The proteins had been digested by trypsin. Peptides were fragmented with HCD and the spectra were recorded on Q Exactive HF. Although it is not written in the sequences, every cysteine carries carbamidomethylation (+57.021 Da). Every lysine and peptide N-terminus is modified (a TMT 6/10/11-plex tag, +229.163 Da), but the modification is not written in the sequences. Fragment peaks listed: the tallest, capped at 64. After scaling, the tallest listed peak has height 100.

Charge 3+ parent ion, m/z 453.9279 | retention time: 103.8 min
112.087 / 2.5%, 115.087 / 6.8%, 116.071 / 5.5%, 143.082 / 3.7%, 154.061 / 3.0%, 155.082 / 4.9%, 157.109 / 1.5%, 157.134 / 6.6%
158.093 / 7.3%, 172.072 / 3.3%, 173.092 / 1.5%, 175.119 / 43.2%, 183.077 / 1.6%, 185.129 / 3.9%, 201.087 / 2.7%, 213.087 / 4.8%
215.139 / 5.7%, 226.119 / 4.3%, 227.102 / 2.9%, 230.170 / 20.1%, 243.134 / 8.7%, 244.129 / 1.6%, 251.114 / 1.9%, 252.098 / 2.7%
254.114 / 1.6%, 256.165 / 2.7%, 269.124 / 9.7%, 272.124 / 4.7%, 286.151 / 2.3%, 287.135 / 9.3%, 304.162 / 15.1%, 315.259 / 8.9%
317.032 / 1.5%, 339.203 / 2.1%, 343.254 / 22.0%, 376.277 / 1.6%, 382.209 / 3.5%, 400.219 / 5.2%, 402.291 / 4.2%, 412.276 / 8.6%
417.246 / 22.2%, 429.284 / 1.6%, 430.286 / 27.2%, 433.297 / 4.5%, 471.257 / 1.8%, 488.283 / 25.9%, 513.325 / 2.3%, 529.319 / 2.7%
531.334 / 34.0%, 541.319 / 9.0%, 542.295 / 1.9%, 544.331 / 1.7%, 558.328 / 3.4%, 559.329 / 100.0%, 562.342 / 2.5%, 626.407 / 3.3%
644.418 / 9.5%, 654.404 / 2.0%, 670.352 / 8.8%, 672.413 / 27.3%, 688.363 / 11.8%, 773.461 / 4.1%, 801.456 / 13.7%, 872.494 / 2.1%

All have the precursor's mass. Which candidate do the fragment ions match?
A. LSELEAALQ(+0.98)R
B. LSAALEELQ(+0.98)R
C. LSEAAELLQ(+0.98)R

LSELEAALQ(+0.98)R, option A.

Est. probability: 0.99
Interpreted peaks: y1 175.119, y2 304.162, y3 417.246, y4 488.283, y6 688.363, b1 343.254, b2 430.286, b3 559.329, b4 672.413, b5 801.456, b6 872.494, y1-H2O 157.109, y1-NH3 158.093, y2-H2O 286.151, y2-NH3 287.135, y3-NH3 400.219, y4-NH3 471.257, y5-NH3 542.295, y6-H2O 670.352, b2-H2O 412.276, b3-H2O 541.319, b4-H2O 654.404, a1 315.259, a2 402.291, a3 531.334, a4 644.418, a5 773.461, internal AA-CO 115.087, internal AA 143.082, internal AL-CO 157.134, internal EA-CO 173.092, internal EA-H2O 183.077, internal AL 185.129, internal EA 201.087, internal EL-CO 215.139, internal EL 243.134, internal EAA-H2O 254.114, internal AAL 256.165, internal EAA 272.124, Imm-R-NH3 112.087, whole tag 230.170